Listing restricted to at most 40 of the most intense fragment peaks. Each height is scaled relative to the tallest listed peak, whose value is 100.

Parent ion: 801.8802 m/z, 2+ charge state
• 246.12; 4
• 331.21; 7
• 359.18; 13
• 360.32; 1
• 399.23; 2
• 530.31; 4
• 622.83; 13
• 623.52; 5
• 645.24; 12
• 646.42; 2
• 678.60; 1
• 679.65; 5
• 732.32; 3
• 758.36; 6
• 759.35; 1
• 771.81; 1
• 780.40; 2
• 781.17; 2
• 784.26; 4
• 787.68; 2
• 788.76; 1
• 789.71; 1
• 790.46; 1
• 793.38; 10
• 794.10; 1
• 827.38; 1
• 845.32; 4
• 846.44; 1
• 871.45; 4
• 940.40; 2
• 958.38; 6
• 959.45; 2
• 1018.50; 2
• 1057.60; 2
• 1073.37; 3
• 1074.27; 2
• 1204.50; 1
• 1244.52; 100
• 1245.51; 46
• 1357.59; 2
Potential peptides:
  SSAIPEFLIDMENH (firm, 99%)
Modifications: none
Mass error: +3.9 ppm
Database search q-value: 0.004
Cleavage: one end was not made by the enzyme
Stretches of unproven order: S1-A3, P5-E6, E12-H14
Ions assigned:
• 246.12; 4 [b(3)]
• 331.21; 7 [a(4)]
• 359.18; 13 [b(4)]
• 360.32; 1 [b(4) M+1]
• 399.23; 2 [y(3)]
• 530.31; 4 [y(4)]
• 622.83; 13 [y(10)²⁺]
• 623.52; 5 [n/a]
• 645.24; 12 [y(5)]
• 646.42; 2 [y(5) M+1]
• 678.60; 1 [n/a]
• 679.65; 5 [n/a]
• 732.32; 3 [b(7)]
• 758.36; 6 [y(6)]
• 759.35; 1 [y(6) M+1]
• 771.81; 1 [n/a]
• 780.40; 2 [n/a]
• 781.17; 2 [n/a]
• 784.26; 4 [n/a]
• 787.68; 2 [n/a]
• 788.76; 1 [n/a]
• 789.71; 1 [n/a]
• 790.46; 1 [n/a]
• 793.38; 10 [n/a]
• 794.10; 1 [n/a]
• 827.38; 1 [b(8)-H2O]
• 845.32; 4 [b(8)]
• 846.44; 1 [b(8) M+1]
• 871.45; 4 [y(7)]
• 940.40; 2 [n/a]
• 958.38; 6 [b(9)]
• 959.45; 2 [b(9) M+1]
• 1018.50; 2 [y(8)]
• 1057.60; 2 [n/a]
• 1073.37; 3 [n/a]
• 1074.27; 2 [n/a]
• 1204.50; 1 [n/a]
• 1244.52; 100 [y(10)]
• 1245.51; 46 [y(10) M+1]
• 1357.59; 2 [n/a]

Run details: Species in the dataset: Bathymodiolus thermophilus and Bathymodiolus azoricus. Conditions of this sample: material: gill tissue. Protease for the digest: trypsin. Fragment m/z values are accurate only to about 0.5.